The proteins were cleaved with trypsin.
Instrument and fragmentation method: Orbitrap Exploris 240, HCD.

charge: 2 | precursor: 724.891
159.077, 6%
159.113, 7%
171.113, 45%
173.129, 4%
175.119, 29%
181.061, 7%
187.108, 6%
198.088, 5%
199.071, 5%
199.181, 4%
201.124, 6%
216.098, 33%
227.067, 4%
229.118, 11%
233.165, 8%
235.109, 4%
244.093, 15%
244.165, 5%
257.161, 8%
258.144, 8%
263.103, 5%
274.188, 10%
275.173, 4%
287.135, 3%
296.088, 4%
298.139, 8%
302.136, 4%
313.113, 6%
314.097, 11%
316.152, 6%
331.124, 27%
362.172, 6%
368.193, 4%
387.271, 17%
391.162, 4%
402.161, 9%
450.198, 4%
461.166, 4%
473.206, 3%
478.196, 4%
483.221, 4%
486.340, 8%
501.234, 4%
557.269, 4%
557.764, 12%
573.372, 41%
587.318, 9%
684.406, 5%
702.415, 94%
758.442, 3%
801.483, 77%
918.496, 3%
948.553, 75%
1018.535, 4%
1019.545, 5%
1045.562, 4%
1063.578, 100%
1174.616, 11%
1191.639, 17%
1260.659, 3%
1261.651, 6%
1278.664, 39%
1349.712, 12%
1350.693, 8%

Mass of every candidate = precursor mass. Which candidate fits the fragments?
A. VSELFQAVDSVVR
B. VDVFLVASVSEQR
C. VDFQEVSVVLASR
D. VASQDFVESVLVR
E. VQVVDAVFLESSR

Result: D, VASQDFVESVLVR. How many b and y ions match? 5 for A, 2 for B, 3 for C, 15 for D and 2 for E.

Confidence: 99%
Explained peaks: [(159.077, "int. AS"), (159.113, "int. SV-CO"), (171.113, "b2+"), (175.119, "y1+"), (187.108, "int. SV"), (198.088, "int. SQ-H2O"), (201.124, "int. VE-CO"), (216.098, "int. SQ"), (229.118, "int. VE"), (235.109, "int. DF-CO"), (244.093, "int. QD"), (257.161, "y2-NH3+"), (258.144, "b3+"), (263.103, "int. DF"), (274.188, "y2+"), (287.135, "int. ASQ"), (298.139, "int. VES-H2O"), (313.113, "int. SQD-H2O"), (316.152, "int. VES"), (331.124, "int. SQD"), (362.172, "int. DFV"), (368.193, "b4-H2O+"), (387.271, "y3+"), (391.162, "int. QDF"), (402.161, "int. ASQD"), (478.196, "int. SQDF"), (483.221, "b5-H2O+"), (486.340, "y4+"), (501.234, "b5+"), (573.372, "y5+"), (587.318, "y10-H2O++"), (684.406, "y6-H2O+"), (702.415, "y6+"), (801.483, "y7+"), (948.553, "y8+"), (1045.562, "y9-H2O+"), (1063.578, "y9+"), (1174.616, "y10-NH3+"), (1191.639, "y10+"), (1260.659, "y11-H2O+"), (1261.651, "y11-NH3+"), (1278.664, "y11+"), (1349.712, "y12+")]